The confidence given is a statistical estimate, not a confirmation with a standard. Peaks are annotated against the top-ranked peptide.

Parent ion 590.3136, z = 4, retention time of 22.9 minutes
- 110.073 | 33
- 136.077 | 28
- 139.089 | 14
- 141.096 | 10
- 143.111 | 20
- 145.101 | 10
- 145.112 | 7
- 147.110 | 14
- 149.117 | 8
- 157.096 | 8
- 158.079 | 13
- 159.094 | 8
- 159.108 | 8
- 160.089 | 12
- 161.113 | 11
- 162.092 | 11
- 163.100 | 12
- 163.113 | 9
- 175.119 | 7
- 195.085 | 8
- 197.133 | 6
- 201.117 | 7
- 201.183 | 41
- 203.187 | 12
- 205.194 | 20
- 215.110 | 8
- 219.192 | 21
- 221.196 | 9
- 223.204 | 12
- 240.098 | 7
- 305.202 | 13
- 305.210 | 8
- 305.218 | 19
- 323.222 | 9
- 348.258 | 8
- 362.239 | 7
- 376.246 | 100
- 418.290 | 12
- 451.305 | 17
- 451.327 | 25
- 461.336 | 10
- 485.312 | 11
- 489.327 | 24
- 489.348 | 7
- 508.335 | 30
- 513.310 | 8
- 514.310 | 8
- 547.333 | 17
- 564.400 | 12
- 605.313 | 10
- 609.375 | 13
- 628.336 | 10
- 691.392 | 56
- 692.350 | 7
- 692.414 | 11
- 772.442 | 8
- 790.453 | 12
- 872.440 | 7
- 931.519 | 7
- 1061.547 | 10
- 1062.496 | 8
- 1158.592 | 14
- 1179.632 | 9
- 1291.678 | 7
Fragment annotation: 451.327 [y1], 508.335 [y2], 609.375 [y3], 305.202 [y3++], 772.442 [y4], 376.246 [b1], 489.327 [b2], 691.392 [b4], 790.453 [b5], 1291.678 [b9], 348.258 [a1], 461.336 [a2], 110.073 [imm(H)], 136.077 [imm(Y)], 305.210 [cleaved tag]
Best candidate: (+304.21)-AISDVQQMNHGTYTGK(+304.21)
Probability correct: 0.99
Modified residues: an iTRAQ 8-plex tag on the N-terminus and an iTRAQ 8-plex tag on K16; Elemental formula: C87[13C]14H164N28[15N]2O32S; Calculated mass: 2357.2259 Da; Explained intensity: 40%; Bonds covered: 9 of 15; From protein: Collagen alpha-4(VI) chain-like (COL6A3, A0ABI7ZRI3); Taxon: Felis catus; Neutral mass: 2357.225 Da; Order not shown by the fragments: S3-D4, Q6-N9, H10-T12

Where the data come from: Species sampled: Felis catus. The sample was digested using trypsin. The experiment used TripleTOF 5600 as its mass spectrometer.